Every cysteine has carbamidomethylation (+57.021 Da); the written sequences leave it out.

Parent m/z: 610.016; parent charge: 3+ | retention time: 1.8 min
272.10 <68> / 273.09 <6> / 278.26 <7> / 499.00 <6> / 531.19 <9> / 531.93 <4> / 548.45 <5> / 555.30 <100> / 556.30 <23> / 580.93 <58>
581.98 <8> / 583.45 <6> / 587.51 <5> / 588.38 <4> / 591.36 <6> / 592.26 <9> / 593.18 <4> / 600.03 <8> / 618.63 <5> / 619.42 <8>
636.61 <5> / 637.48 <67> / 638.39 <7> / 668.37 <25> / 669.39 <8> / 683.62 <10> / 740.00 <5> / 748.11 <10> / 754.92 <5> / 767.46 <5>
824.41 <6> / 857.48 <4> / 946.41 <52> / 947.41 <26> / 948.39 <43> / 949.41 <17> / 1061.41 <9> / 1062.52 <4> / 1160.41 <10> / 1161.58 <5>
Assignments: y5 (555.30), y5^2+ (278.26), y6 (668.37), y7 (767.46), y8 (824.41), b4 (499.00), b8 (857.48), b10 (1061.41), b10^2+ (531.19), b11 (1160.41), b11^2+ (580.93), b12^2+ (637.48), y5 M+1 (556.30), y6 M+1 (669.39), b10 M+1 (1062.52), b11 M+1 (1161.58)
Putative IDs:
1) (+26)-VIFLTADAFGVLPPVSR: 25%
Neutral mass: 1827.026 Da

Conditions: Enzymatic digestion was performed using trypsin. Instrument | LTQ Orbitrap Velos. The fragment scans are low resolution (about ±0.5 m/z).